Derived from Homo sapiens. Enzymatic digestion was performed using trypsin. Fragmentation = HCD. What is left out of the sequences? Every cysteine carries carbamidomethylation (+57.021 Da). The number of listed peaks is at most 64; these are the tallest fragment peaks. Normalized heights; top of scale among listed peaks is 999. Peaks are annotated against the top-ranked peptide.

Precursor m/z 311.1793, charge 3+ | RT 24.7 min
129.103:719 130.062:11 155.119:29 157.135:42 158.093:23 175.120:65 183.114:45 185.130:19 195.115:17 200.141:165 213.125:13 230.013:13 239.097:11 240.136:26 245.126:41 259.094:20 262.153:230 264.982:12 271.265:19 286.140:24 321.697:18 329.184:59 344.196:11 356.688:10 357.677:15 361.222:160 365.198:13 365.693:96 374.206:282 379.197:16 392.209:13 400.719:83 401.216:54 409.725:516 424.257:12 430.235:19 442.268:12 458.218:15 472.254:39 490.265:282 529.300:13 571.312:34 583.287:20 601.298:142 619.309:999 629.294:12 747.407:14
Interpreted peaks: [(175.12, "y1 +R"), (262.15, "y2 +S"), (361.22, "y3 +V"), (490.27, "y4 +E"), (619.31, "y5 +E"), (747.41, "y6 +K"), (374.21, "y6++"), (409.73, "y7++ +A"), (185.13, "b2 +LA"), (442.27, "b4 +KE"), (571.31, "b5 +E"), (158.09, "y1-NH3"), (245.13, "y2-NH3"), (344.20, "y3-NH3"), (472.25, "y4-H2O"), (601.30, "y5-H2O"), (365.20, "y6-H2O++"), (365.69, "y6-NH3++"), (400.72, "y7-H2O++"), (424.26, "b4-H2O"), (213.13, "b4-NH3++"), (157.14, "a2"), (200.14, "internal AK"), (259.09, "internal EE"), (329.18, "internal AKE")]
Rank 1: LAKEEVSR
Confidence: confident, 99%
Modifications: none
Chemical formula: C39H70N12O14
Theoretical neutral mass: 930.5134 Da
Precursor mass error: +2.8 ppm
Protein match: Transcriptional adapter 3 (TADA3, O75528)
Protein's organism: Homo sapiens
Neutral mass: 930.516 Da
Order not shown by the fragments: none